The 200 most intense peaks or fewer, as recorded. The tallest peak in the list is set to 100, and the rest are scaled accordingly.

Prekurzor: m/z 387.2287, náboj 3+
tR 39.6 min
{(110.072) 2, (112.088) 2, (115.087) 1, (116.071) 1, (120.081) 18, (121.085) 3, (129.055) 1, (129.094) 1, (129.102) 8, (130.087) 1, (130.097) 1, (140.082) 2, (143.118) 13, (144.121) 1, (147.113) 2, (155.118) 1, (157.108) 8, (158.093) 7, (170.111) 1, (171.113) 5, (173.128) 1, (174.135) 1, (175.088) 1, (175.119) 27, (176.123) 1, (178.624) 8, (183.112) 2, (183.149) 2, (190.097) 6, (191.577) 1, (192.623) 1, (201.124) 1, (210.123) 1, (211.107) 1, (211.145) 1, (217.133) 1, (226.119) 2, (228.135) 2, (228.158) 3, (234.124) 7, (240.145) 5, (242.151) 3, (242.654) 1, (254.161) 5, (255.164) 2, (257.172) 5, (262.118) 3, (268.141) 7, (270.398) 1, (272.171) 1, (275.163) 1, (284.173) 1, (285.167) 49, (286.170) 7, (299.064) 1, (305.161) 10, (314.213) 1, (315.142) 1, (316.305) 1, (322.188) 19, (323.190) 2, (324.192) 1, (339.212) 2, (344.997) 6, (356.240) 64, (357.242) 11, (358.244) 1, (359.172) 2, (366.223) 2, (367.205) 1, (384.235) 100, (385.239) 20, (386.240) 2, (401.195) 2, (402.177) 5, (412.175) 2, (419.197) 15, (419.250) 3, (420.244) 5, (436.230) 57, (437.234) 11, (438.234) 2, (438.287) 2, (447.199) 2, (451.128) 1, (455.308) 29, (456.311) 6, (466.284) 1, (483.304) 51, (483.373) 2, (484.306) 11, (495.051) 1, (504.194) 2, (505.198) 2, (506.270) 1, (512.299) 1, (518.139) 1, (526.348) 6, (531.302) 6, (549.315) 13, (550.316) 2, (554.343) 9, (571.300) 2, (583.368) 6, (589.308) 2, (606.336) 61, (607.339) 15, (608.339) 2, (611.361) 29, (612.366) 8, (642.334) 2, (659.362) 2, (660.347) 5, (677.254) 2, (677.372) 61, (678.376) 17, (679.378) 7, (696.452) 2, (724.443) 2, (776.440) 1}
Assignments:
y1 175.119
y2 322.188
y3 436.230
y4 549.315
y4^2 275.163
y5 606.336
y6 677.372
y7 776.440
b2 285.167
b3 384.235
b3^2 192.623
b4 483.304
b5 554.343
b6 611.361
b7 724.443
y1-18 157.108
y1-17 158.093
y2-17 305.161
y4-18 531.302
y5-17 589.308
y6-17 660.347
b2-17 268.141
b3-18 366.223
b3-17 367.205
a2 257.172
a3 356.240
a4 455.308
a5 526.348
a6 583.368
a7 696.452
int(VA-28) 143.118
int(VA) 171.113
int(QV) 228.135
int(NF-28) 234.124
int(AGL) 242.151
int(NF) 262.118
imm R-17 112.088
imm F 120.081
imm F 13C 121.085
int(VA-28) 13C 144.121
y1 13C 176.123
b2 13C 286.170
y2 13C 323.190
a3 13C 357.242
a3 13C2 358.244
b3 13C 385.239
b3 13C2 386.240
y3 13C 437.234
y3 13C2 438.234
a4 13C 456.311
b4 13C 484.306
y4 13C 550.316
y5 13C 607.339
y5 13C2 608.339
b6 13C 612.366
y6 13C 678.376
y6 13C2 679.378
First choice: RQVVAGLNFR 0.99
Modified residues: none
Chemical formula: C51H86N18O13
Theoretical neutral mass: 1158.6622 Da
Precursor mass error: +1.8 ppm
Matched intensity: 86%
Protein: Kininogen-1 (KNG1, P01042)
Organism: Homo sapiens
Precursor neutral mass: 1158.664 Da
Stretches of unproven order: R1-Q2

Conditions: organism=Homo sapiens. MS/MS fragmentation: HCD.